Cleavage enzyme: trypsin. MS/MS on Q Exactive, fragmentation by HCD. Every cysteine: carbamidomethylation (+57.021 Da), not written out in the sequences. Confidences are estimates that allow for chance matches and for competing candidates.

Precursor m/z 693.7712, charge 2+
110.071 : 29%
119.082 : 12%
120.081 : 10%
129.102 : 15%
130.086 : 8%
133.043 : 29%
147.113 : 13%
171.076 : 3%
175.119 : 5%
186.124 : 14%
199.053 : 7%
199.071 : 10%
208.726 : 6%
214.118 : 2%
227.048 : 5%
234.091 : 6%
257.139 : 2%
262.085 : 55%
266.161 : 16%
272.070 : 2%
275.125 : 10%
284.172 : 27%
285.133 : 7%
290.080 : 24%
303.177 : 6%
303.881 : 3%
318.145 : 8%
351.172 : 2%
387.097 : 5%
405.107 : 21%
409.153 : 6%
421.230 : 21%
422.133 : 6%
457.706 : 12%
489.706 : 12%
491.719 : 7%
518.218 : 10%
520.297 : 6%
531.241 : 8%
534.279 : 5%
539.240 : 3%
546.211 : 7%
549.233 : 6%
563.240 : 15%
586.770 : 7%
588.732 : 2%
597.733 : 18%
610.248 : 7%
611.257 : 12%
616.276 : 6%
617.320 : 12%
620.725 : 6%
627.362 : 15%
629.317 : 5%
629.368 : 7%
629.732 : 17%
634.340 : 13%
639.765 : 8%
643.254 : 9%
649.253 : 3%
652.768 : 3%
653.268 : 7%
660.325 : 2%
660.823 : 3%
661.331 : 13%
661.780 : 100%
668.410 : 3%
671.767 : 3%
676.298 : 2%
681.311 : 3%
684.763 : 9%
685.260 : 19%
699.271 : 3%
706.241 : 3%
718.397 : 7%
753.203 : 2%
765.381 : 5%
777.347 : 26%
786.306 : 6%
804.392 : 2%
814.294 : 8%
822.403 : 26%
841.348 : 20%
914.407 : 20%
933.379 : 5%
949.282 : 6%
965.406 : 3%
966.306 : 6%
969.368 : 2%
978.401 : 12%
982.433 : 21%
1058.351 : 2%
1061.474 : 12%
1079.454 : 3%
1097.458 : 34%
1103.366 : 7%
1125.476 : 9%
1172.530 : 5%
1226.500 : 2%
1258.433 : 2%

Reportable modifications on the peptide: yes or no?
No, there is none to report.

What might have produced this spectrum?
CEDCGMNVHHK
Confidence: confident

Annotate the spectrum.
110.071 = imm H, 129.102 = y1-H2O, 130.086 = y1-NH3, 133.043 = a1, 147.113 = y1, 186.124 = int. NV-CO, 214.118 = int. NV, 262.085 = a2, 266.161 = y2-H2O, 272.070 = b2-H2O, 275.125 = int. HH, 284.172 = y2, 290.080 = b2, 387.097 = b3-H2O, 405.107 = b3, 421.230 = y3, 491.719 = y8 2+, 520.297 = y4, 549.233 = y9 2+, 617.320 = y5-NH3, 634.340 = y5, 684.763 = prec-H2O 2+, 685.260 = prec-NH3 2+, 753.203 = b6, 765.381 = y6, 822.403 = y7, 949.282 = b8-NH3, 965.406 = y8-NH3, 966.306 = b8, 982.433 = y8, 1079.454 = y9-H2O, 1097.458 = y9, 1103.366 = b9, 1226.500 = y10